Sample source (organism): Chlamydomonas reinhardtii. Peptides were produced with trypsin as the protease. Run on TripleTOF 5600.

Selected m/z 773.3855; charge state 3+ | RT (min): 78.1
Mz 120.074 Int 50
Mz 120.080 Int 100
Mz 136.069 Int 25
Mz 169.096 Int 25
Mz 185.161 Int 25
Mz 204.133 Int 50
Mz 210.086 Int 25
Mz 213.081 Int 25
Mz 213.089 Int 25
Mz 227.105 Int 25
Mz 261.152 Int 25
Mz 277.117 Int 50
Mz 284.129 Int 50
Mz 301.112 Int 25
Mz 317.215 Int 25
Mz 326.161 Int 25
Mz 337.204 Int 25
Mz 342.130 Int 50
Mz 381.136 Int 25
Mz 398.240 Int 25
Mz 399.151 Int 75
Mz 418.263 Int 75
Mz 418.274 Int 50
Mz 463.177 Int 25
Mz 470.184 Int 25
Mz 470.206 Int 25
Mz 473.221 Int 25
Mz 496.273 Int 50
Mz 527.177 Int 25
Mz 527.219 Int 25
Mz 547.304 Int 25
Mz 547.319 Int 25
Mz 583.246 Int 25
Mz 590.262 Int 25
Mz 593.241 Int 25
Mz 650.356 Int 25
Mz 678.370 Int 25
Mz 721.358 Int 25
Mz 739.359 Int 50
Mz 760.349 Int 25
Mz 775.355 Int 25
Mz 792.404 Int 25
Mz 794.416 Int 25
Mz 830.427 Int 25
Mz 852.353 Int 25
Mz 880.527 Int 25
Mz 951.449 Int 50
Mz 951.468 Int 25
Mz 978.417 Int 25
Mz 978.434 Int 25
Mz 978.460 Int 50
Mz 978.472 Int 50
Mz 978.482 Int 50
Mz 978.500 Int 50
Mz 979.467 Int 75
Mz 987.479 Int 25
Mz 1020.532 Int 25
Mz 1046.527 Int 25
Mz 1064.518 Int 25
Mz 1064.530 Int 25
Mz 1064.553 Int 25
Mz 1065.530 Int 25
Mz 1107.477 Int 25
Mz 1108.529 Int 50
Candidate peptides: {"LVGPEDQPDLFEGENMETLGK": "highly likely"}
Modified residues: none; Calculated mass: 2317.0784 Da; Precursor mass error: +24.3 ppm; Taxon: Chlamydomonas reinhardtii; Order not shown by the fragments: L1-E5, D6-Q7, P8-D9, G13-E14, N15-M16, G20-K21
Fragment assignments:
  120.08 imm F
  204.13 y2+
  301.11 internal GEN
  317.22 y3+
  342.13 internal PED
  399.15 internal GPED
  418.26 y4+
  463.18 internal FEGE
  470.18 internal PEDQ
  496.27 b5+
  547.30 y5+
  721.36 b7-H2O+
  739.36 b7+
  775.36 y7-NH3+
  792.40 y7+
  951.45 b9+
  978.46 y9+
  1046.53 b10-H2O+
  1064.53 b10+
  1065.53 b10+ iso1
  1107.48 y10+